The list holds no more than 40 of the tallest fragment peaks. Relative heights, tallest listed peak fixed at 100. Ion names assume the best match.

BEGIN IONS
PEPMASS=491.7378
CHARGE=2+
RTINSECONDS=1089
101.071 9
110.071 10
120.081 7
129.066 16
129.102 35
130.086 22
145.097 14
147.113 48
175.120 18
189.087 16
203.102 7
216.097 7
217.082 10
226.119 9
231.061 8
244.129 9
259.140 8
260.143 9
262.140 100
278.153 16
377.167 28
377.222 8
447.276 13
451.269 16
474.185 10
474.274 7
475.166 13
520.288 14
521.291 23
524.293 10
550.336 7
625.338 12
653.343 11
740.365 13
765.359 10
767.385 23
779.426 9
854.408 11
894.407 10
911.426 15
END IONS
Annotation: y(1) (147.113), y(2) (278.153), y(3) (377.222), y(4) (524.293), y(5) (625.338), y(6) (740.365), y(7) (854.408), y(8) (911.426), b(2) (129.066), y(1)-H2O (129.102), y(1)-NH3 (130.086), y(2)-H2O (260.143), y(8)-NH3 (894.407), a(2) (101.071), imm(F) (120.081)
Suggested sequence: AGNDTFVMK [0.99]
Calculated mass: 981.4590 Da
Precursor mass error: +2.1 ppm
Matched intensity: 38%
Backbone bonds with an ion: 8 of 8
Precursor neutral mass: 981.461 Da
Residues whose order the peaks leave open: none

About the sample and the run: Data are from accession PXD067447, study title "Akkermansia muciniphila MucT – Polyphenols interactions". The sample was obtained from Akkermansia muciniphila ATCC BAA-835. Conditions of this sample: strain: MucT (ATCC BAA-835); material: cells; medium: basal medium; treatment: vehicle control; time: 21 h. Peptides were generated by digestion with trypsin. Mass spectrometer Orbitrap Exploris 480, fragmentation HCD.